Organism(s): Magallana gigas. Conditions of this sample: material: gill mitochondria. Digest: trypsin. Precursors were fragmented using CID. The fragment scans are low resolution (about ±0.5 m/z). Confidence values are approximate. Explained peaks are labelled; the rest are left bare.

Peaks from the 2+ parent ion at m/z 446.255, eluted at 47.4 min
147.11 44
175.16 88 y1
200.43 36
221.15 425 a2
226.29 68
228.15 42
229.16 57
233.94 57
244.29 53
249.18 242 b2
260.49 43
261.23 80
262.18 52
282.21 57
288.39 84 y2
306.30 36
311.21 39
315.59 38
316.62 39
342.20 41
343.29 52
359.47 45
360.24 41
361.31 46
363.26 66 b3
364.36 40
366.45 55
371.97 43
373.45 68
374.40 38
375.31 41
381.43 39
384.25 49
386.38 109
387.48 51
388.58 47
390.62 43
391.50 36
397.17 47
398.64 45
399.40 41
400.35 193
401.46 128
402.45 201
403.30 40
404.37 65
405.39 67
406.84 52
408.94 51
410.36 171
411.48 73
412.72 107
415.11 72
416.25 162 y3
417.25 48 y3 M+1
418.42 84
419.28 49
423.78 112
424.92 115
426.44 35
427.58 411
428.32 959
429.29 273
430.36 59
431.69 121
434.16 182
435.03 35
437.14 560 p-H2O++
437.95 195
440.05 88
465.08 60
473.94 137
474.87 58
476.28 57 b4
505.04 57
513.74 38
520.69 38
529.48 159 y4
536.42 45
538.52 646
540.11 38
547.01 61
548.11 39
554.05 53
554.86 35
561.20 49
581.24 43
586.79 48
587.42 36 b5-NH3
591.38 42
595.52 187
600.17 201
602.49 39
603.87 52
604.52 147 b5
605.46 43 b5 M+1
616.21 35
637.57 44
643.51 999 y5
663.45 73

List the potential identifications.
{"TFNLQLR": "90%"}

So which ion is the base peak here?
The annotation at m/z 643.51 is y5, which stands for the last 5 residues (NLQLR), charge 1+.

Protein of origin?
Protocadherin Fat 4 (CGI_10011029, K1QB61), residues 4432 to 4438.

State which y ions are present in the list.
y1, y2, y3, y4 and y5.

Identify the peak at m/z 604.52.
That peak, m/z 604.52, is b5: the first 5 residues (TFNLQ), charge 1+.